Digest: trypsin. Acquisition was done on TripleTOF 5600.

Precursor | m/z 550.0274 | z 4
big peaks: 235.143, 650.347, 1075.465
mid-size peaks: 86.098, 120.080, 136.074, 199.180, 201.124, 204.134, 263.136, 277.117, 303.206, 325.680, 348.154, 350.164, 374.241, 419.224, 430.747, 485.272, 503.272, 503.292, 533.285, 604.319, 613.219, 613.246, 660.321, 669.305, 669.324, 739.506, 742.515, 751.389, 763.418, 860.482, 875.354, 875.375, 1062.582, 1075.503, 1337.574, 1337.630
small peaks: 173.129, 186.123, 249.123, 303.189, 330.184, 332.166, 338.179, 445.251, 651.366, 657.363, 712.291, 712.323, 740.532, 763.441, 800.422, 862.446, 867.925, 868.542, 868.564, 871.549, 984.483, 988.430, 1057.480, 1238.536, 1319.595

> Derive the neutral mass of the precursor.
Taking the proton mass 1.00728 off the m/z and then multiplying by 4 gives 2196.080 Da.

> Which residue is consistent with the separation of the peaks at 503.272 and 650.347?
The gap equals 147.075 and corresponds to phenylalanine (F), which has a residue mass of 147.068.

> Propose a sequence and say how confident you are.
1. VYSIYVHTVC[+57.0215]DPLFEAVGK | 99%

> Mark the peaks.
86.098 imm L/I | 120.080 imm F | 136.074 imm Y | 173.129 int SI-CO | 186.123 y2-H2O | 201.124 int SI | 204.134 y2 | 235.143 a2 | 249.123 int FE-CO | 263.136 b2 | 277.117 int FE | 303.206 y3 | 325.680 y6++ | 332.166 b3-H2O | 338.179 int VHT | 348.154 int FEA | 350.164 b3 | 374.241 y4 | 430.747 y8++ | 445.251 b4-H2O | 485.272 y5-H2O | 503.272 y5 | 650.347 y6 | 657.363 int PLFEAV | 669.305 b11++ | 763.441 y7 | 860.482 y8 | 862.446 b7 | 867.925 y15++ | 1062.582 b9 | 1319.595 b11-H2O | 1337.630 b11

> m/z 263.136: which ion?
Peak m/z 263.136 -> b2: the first 2 residues (VY), charge 1+.

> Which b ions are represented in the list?
b2, b3, b7, b9 and b11.

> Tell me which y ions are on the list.
y2, y3, y4, y5, y6, y7, y8 and y15.

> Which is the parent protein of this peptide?
Caveolin-1 (CAV1, Q03135), residues 147 to 165.